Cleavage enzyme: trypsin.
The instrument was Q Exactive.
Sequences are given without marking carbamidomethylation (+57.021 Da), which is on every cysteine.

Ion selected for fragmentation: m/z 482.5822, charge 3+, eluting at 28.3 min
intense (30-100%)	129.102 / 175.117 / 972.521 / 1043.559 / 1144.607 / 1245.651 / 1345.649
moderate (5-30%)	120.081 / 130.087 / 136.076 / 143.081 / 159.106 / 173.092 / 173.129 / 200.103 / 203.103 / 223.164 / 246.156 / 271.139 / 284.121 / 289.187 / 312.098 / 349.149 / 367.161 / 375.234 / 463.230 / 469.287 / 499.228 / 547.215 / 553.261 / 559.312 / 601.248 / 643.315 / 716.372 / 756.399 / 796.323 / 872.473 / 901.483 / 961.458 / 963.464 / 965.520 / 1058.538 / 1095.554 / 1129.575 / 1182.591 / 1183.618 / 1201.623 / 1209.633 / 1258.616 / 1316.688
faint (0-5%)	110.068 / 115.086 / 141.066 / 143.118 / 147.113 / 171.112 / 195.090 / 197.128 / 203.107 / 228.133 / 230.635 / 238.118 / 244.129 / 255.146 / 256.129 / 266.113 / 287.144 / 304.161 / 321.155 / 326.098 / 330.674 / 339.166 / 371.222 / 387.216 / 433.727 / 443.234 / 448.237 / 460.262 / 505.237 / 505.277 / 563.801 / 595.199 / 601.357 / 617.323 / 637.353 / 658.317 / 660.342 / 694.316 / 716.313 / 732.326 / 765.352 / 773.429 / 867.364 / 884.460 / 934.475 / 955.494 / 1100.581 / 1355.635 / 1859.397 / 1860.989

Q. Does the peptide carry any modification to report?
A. Nope.

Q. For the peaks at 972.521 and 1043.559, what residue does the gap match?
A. The interval measures 71.038 and matches alanine (A), residue mass 71.037.

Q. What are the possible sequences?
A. EATTAAQIAERER - very strong

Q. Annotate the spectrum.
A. {"y1": 175.12, "y2": 304.16, "y3": 460.26, "y3++": 230.64, "y5": 660.34, "y5++": 330.67, "y6": 773.43, "y6++": 387.22, "y7": 901.48, "y8": 972.52, "y9": 1043.56, "y10": 1144.61, "y11": 1245.65, "y12": 1316.69, "y3-NH3": 443.23, "y5-NH3": 643.32, "y6-NH3": 756.40, "y7-NH3": 884.46, "y8-NH3": 955.49, "y10-H2O++": 563.80, "b3-H2O": 284.12, "a2": 173.09, "int. TAA": 244.13, "int. AAQ": 271.14}

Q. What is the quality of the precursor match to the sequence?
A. Since the calculated m/z is 482.5829, the error works out to -1.6 ppm.